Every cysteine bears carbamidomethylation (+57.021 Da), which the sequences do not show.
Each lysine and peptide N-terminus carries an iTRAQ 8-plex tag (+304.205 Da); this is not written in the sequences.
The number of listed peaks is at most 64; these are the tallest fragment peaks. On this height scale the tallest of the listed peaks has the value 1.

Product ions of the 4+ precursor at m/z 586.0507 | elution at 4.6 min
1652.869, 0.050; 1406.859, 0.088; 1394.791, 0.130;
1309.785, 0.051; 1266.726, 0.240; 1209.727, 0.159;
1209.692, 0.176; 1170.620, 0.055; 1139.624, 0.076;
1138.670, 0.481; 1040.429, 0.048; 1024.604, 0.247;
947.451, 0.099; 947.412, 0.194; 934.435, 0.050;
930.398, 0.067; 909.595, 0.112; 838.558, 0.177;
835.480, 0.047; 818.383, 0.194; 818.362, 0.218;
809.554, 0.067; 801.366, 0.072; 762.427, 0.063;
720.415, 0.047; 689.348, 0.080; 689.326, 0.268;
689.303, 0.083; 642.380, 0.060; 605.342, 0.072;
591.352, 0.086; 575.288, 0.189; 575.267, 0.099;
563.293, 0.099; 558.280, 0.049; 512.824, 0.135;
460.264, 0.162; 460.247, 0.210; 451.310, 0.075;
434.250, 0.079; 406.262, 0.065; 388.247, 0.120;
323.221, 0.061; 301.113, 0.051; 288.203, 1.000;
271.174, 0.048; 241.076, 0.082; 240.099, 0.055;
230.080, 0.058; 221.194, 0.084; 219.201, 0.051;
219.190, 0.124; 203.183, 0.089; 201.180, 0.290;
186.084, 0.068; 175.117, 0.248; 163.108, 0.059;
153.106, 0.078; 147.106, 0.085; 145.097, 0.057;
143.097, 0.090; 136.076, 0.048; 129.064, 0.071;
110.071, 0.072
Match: TKADNAGQEENDGDLR - 0.99
Modified residues: only the fixed ones; Mass error: -1.3 ppm; Backbone bonds with an ion: 14 of 15; Measured neutral mass: 2340.174 Da; Residues the ladder does not order: G13-D14
Peak labels:
y1	175.117
y2-NH3	271.174
y2	288.203
int ADN	301.113
b1	406.262
y4	460.247
b4++	512.824
y5	575.288
y6	689.326
b9++	762.427
y7	818.362
b2	838.558
b3	909.595
y8-NH3	930.398
y8	947.412
b5	1138.670
b6	1209.692
b7	1266.726
b8	1394.791
b10	1652.869

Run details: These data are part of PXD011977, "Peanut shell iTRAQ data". Sample origin: Arachis hypogaea. Experimental condition: run type: fraction series; material: shell; extract: high-pH reversed-phase peptide fraction; itraq channels: mixed treatment conditions. The digest was prepared with trypsin. Acquired on TripleTOF 5600.